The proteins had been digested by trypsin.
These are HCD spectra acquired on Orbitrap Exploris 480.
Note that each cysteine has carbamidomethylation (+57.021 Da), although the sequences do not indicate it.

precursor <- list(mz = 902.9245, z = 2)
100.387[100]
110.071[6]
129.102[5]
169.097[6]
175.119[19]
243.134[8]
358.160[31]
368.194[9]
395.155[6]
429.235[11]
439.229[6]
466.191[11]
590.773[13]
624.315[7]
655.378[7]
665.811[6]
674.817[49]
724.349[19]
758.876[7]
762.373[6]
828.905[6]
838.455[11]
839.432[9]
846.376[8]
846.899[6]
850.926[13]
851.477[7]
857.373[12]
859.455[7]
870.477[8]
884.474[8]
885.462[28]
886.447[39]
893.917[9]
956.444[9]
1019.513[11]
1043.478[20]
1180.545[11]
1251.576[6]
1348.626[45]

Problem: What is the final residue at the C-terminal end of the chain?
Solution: Residue: arginine (R).

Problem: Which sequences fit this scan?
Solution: LEDVPAHSVGEYFADR
Chance of being right: 0.99

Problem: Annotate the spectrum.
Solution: y1 = 175.119, y7 = 857.373, y8 = 956.444, y9 = 1043.478, y10 = 1180.545, y10²⁺ = 590.773, y11 = 1251.576, y12 = 1348.626, y12²⁺ = 674.817, y13²⁺ = 724.349, y15²⁺ = 846.376, b2 = 243.134, b3 = 358.160, b7 = 762.373, y12-H2O²⁺ = 665.811, p-H2O²⁺ = 893.917, internal PA = 169.097, Imm-H = 110.071

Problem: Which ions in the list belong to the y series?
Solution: y1, y7, y8, y9, y10, y11, y12, y13 and y15.

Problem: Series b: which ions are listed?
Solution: b2, b3 and b7.